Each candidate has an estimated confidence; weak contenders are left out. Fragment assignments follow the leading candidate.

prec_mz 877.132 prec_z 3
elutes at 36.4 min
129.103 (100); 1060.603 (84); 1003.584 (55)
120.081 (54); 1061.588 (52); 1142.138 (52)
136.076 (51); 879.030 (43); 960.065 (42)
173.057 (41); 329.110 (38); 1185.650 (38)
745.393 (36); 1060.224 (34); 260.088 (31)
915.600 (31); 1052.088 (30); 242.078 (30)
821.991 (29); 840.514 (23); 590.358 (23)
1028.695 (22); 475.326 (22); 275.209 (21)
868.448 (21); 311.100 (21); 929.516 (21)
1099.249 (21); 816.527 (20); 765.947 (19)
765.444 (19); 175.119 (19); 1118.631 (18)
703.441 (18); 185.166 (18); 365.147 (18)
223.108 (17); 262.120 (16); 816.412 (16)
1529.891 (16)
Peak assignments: 275.209 y2 +KK, 475.326 y4 +TV, 590.358 y5 +D, 703.441 y6 +I, 816.527 y7 +L, 915.600 y8 +V, 1529.891 y13, 765.444 y13^2, 821.991 y14^2 +I, 960.065 y16^2 +YL, 1003.584 y17^2 +S, 1060.603 y18^2 +N, 1142.138 y19^2 +Y, 1185.650 y20^2 +S, 173.057 b2 +DG, 260.088 b3 +S, 129.103 y1-18, 1052.088 y18-17^2, 242.078 b3-18, 329.110 b4-18, 365.147 internal SYN, 136.076 imm Y, 765.947 y13^2 M+1
Peptide: DGSSYNSYLIEDEKIVLIDTVKK
Assignment confidence: 99%
Elemental formula: C117H189N27O41
Monoisotopic mass: 2628.3534 Da
Intensity explained: 65%
Protein's organism: Methanococcus maripaludis
Observed mass: 2628.374 Da
Residues the ladder does not order: D1-G2, Y8-L9, E11-I15, T20-V21

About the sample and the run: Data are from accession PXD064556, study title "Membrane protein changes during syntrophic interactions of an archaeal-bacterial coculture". The study's record names Nitratidesulfovibrio vulgaris str. Hildenborough and Methanococcus maripaludis S2. Proteolysis: trypsin. Recorded with HCD fragmentation (instrument: Orbitrap Exploris 480).